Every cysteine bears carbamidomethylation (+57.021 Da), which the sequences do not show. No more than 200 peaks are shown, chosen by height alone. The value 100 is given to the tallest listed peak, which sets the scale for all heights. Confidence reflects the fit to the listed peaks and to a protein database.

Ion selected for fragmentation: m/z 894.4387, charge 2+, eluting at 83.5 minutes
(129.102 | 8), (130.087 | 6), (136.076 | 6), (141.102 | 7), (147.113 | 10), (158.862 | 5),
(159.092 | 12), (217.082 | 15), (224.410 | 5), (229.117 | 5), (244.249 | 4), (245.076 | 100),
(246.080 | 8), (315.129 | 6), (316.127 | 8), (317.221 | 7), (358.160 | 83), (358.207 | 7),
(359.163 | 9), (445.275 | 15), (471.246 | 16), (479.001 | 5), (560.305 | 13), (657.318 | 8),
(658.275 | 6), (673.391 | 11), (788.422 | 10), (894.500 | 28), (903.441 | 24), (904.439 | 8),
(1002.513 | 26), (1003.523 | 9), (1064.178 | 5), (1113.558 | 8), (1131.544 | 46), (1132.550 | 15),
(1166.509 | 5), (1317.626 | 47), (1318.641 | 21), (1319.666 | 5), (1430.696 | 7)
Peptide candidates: {"DELLWEVDDLDQAVK": "confident"}
Modifications: none
Theoretical neutral mass: 1786.8625 Da
Share of listed intensity explained: 83%
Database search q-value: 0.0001
Source protein: Phosphatidylserine decarboxylase (ASPBRDRAFT_49221, A0A1L9U396)
Residues: 13-27
Protein's organism: Aspergillus brasiliensis
Order not fixed by the main ion series: D1-E2, A13-V14
Annotation:
  147.113 y(1)
  317.221 y(3)
  445.275 y(4)
  560.305 y(5)
  673.391 y(6)
  788.422 y(7)
  903.441 y(8)
  1002.513 y(9)
  1131.544 y(10)
  1317.626 y(11)
  1430.696 y(12)
  245.076 b(2)
  358.160 b(3)
  471.246 b(4)
  657.318 b(5)
  129.102 y(1)-18
  130.087 y(1)-17
  1113.558 y(10)-18
  217.082 a(2)
  229.117 int(EV)
  315.129 int(DQA)
  316.127 int(WE)
  159.092 imm(W)
  246.080 b(2) iso1
  359.163 b(3) iso1
  904.439 y(8) iso1
  1003.523 y(9) iso1
  1132.550 y(10) iso1

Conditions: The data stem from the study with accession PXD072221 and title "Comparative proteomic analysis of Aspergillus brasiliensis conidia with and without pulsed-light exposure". Organism: Aspergillus brasiliensis CBS 101740. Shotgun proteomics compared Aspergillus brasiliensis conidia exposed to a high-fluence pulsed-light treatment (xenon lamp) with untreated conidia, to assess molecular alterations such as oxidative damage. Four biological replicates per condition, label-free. Experimental condition: strain: CBS 101740; material: conidia; treatment: pulsed light; dose: 1.24 J/cm2. Enzymatic digestion was performed using trypsin. The mass spectrometer was Q Exactive HF.